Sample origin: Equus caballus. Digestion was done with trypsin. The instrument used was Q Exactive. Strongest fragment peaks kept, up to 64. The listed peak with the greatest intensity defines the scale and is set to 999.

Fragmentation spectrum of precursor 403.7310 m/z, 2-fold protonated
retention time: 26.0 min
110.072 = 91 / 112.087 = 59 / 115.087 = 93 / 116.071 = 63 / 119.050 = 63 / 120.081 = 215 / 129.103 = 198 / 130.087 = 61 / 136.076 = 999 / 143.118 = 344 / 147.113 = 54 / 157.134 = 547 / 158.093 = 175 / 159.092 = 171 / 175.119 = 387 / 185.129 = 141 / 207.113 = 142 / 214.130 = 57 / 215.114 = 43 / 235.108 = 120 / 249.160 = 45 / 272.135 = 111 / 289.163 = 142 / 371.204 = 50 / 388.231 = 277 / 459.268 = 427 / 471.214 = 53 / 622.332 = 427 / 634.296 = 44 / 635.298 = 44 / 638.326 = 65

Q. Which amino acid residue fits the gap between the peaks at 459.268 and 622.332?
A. gap=163.064; residue=tyrosine (Y); residue mass=163.063

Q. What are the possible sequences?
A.
#1 ALYAVGGR: 99%

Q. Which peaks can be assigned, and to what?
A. {"175.119": "y1", "289.163": "y3", "388.231": "y4", "459.268": "y5", "622.332": "y6", "185.129": "b2", "158.093": "y1-17", "214.130": "y2-18", "215.114": "y2-17", "272.135": "y3-17", "371.204": "y4-17", "157.134": "a2", "207.113": "YA-28 internal", "235.108": "YA internal", "112.087": "imm(R-17)", "136.076": "imm(Y)"}

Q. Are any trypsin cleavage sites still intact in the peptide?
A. Count: 0.

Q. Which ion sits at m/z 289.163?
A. m/z 289.163, ion y3, the last 3 residues (GGR), charge 1+.

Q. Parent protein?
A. C4a anaphylatoxin (LOC100059239, A0A9L0R7H5), residues 607 to 614.

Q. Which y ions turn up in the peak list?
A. y1, y3, y4, y5 and y6.